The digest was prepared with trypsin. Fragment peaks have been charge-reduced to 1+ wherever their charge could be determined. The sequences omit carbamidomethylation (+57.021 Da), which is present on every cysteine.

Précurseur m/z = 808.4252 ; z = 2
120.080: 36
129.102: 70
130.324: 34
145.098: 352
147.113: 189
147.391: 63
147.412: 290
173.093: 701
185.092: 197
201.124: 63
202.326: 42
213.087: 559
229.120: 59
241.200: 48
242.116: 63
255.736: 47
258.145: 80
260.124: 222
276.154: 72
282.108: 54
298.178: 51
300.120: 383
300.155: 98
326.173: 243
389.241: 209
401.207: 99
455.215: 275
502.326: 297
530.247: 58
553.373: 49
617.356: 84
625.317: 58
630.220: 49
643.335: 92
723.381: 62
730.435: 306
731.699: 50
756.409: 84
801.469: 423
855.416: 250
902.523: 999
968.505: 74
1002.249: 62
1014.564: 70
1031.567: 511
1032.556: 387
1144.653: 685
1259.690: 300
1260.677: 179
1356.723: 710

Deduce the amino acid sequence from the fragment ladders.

The precursor at m/z 808.4252 with charge 2+ has a neutral mass of 1614.836 Da.

The y ions, taken from the C-terminus, build up from water plus a proton (19.018):
y1 147.113: +128.095 = K
y2 276.154: +129.041 = E
y3 389.241: +113.087 = L/I
y4 502.326: +113.085 = L/I
y5 617.356: +115.030 = D
y6 730.435: +113.079 = L/I
y7 801.469: +71.034 = A
y8 902.523: +101.054 = T
y9 1031.567: +129.044 = E
y10 1144.653: +113.086 = L/I
y11 1259.690: +115.037 = D
y12 1356.723: +97.033 = P
Whole peptide (MH+) minus the last y ion: 259.12 = a gap consistent with K + M

Stepping through the b ions from the N-terminus, beginning from a proton (1.007):
b2 173.093: +172.086 = a gap consistent with A + T
b3 260.124: +87.031 = S

These steps get as far as [172.086 Da]SPDLETALDLLEK, leaving the gaps open. Each L may be isoleucine.

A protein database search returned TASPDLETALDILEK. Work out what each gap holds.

TA accounts for the 172.086 gap (calc. 172.085).
The peptide's calculated mass is 1614.835 Da.

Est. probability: 99%
Fragment assignments: y1-H2O (129.102); a2 (145.098); y1 (147.113); b2 (173.093); int(SP) (185.092); int(DL-CO) (201.124); int(PD) (213.087); int(DL) (229.120); b3-H2O (242.116); y2-H2O (258.145); b3 (260.124); y2 (276.154); int(SPD-H2O) (282.108); int(SPD) (300.120); int(ALD) (300.155); int(PDL) (326.173); y3 (389.241); int(TALD) (401.207); int(PDLE) (455.215); y4 (502.326); y5 (617.356); y6 (730.435); y7 (801.469); y8 (902.523); y9 (1031.567); y10 (1144.653); y11 (1259.690); y12 (1356.723)